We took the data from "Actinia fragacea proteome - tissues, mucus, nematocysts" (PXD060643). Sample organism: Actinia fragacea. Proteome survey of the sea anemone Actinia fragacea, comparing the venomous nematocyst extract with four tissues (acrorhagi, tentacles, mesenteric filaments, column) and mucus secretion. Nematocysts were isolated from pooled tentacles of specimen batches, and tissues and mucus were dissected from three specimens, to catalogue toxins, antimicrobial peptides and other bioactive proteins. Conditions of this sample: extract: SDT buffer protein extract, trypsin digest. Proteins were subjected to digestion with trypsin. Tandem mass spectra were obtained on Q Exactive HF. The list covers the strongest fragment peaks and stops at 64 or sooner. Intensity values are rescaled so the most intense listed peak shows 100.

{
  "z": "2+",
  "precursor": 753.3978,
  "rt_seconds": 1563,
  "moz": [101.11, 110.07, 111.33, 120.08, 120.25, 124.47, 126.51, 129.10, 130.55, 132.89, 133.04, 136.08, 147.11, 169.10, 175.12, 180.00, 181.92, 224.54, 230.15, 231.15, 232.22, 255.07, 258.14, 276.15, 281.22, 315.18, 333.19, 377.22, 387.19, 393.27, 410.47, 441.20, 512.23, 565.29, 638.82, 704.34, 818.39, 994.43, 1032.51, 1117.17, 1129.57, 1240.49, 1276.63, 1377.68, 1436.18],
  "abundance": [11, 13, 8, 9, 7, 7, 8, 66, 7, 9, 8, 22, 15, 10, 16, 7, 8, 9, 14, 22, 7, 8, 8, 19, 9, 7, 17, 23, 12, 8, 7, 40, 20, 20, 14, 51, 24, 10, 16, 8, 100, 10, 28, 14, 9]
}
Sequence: KTFPTINPTTEEK
Probability correct: 0.99
Theoretical neutral mass: 1504.7773 Da
Mass error: +2.5 ppm
Intensity explained: 58%
Backbone bonds with an ion: 8 of 12
Protein: Retinal dehydrogenase 1-like (LOC116289168, A0A6P8HH62)
Residues: 24-36
Observed mass: 1504.781 Da
Residues the ladder does not order: T5-I6, P8-E11
Labelled peaks: 1129.57 (y10), 129.10 (y1-H2O), 704.34 (y6), 1276.63 (y11), 818.39 (y7), 377.22 (b3), 565.29 (y10++), 276.15 (y2), 1032.51 (y9), 147.11 (y1), 1377.68 (y12), 638.82 (y11++), 230.15 (b2), 387.19 (y3-H2O), 101.11 (a1), 120.08 (immonium F), 258.14 (y2-H2O)